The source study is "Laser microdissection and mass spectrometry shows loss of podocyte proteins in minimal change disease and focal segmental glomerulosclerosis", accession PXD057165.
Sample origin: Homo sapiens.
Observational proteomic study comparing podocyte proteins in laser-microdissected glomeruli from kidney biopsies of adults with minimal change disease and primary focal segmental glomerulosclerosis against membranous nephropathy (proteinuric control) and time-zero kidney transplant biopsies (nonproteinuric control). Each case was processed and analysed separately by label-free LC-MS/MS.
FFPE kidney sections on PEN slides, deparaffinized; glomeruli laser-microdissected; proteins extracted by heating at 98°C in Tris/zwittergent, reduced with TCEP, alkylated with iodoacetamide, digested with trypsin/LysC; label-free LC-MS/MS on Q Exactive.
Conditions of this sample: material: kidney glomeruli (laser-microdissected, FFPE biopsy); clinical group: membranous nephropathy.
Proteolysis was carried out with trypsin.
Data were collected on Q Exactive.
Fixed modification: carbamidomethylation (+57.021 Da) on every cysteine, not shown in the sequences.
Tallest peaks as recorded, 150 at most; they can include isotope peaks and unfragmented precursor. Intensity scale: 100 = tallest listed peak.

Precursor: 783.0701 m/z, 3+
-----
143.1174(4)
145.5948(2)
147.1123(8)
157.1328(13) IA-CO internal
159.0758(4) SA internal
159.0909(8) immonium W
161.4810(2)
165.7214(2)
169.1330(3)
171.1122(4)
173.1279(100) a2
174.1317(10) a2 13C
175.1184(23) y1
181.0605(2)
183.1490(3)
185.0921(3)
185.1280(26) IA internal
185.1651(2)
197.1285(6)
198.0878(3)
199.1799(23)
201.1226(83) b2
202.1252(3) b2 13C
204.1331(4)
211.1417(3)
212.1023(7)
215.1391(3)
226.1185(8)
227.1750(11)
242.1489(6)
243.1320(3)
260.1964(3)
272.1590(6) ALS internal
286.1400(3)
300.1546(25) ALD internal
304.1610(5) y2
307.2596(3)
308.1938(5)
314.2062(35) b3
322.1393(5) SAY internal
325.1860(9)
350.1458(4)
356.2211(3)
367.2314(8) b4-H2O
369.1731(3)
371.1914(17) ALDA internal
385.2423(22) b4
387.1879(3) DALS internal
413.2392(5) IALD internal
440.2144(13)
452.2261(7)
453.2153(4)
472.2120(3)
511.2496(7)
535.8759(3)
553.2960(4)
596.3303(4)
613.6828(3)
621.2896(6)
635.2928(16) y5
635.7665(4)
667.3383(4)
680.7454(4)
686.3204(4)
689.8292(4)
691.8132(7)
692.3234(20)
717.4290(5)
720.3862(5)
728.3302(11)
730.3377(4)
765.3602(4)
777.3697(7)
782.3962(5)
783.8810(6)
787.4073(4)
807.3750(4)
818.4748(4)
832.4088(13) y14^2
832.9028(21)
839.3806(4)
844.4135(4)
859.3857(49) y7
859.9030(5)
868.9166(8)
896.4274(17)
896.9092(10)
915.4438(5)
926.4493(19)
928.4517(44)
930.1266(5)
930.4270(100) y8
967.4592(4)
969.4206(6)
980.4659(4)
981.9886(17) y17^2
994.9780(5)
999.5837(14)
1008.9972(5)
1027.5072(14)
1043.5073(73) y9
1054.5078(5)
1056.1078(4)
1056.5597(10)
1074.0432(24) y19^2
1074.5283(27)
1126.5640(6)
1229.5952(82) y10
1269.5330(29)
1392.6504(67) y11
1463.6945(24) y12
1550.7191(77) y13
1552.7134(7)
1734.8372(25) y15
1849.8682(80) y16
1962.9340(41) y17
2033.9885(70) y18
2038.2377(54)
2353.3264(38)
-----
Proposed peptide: TVIALDALSAYWIASHTTEER (99%)
Formula: C105H163N27O34
Precursor error: +1.2 ppm
Share of listed intensity explained: 63%
Cleavages seen: 16 of 20
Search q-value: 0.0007
Peptide ends: one end was not made by the enzyme
Residues the ladder does not order: T1-V2, S15-H16, T17-E19